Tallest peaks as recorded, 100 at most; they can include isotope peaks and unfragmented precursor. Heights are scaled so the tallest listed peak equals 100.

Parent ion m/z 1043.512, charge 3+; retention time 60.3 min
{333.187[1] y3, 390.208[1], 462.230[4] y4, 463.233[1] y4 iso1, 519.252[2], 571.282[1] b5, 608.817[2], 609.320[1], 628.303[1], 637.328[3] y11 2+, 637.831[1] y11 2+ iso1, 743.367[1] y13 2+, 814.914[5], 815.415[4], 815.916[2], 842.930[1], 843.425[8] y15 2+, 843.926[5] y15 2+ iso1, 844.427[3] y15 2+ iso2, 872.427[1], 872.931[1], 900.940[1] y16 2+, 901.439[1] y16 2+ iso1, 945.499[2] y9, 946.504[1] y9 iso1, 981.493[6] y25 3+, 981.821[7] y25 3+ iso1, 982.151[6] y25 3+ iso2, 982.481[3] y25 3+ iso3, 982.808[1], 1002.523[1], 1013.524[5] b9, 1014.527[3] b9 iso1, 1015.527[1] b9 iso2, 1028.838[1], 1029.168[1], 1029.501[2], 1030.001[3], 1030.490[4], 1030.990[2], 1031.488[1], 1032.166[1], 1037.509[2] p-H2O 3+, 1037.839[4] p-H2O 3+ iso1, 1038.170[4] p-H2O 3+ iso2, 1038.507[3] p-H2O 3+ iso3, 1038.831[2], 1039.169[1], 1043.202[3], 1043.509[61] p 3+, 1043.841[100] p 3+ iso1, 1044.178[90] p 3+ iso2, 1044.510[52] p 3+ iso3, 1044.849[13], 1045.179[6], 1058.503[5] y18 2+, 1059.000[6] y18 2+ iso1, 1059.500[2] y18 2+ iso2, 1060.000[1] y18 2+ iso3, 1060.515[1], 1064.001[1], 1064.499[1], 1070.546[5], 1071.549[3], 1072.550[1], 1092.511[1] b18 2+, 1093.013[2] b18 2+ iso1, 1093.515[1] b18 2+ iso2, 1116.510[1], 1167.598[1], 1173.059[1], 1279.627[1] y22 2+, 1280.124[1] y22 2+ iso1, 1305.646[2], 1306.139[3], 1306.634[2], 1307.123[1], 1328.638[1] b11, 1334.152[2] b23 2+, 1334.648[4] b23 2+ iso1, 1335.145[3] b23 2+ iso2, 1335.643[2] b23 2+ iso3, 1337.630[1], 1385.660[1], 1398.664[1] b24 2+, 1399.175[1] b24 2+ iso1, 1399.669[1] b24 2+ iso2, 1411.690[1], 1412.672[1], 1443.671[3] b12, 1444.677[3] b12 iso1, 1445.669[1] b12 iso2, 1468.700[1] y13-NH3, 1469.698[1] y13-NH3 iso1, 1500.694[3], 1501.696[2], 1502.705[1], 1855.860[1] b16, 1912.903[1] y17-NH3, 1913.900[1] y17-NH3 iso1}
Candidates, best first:
1. GELRDTILDWEDSLPDRD(cam)LALADEASR, 0.60
2. GELRDTILDWEDSLPDRDLALAD(cam)EASR, 0.10
Same sequence; the site is what is uncertain.

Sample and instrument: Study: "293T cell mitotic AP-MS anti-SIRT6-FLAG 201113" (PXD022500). The sample derives from Homo sapiens. Sample conditions: strain: HEK293T; material: cells; treatment: paclitaxel (mitotic arrest); time: mitosis; medium: DMEM with 10% fetal bovine serum; extract: anti-FLAG immunoprecipitation, in-gel digest. Enzyme: trypsin. These are HCD spectra acquired on Q Exactive HF.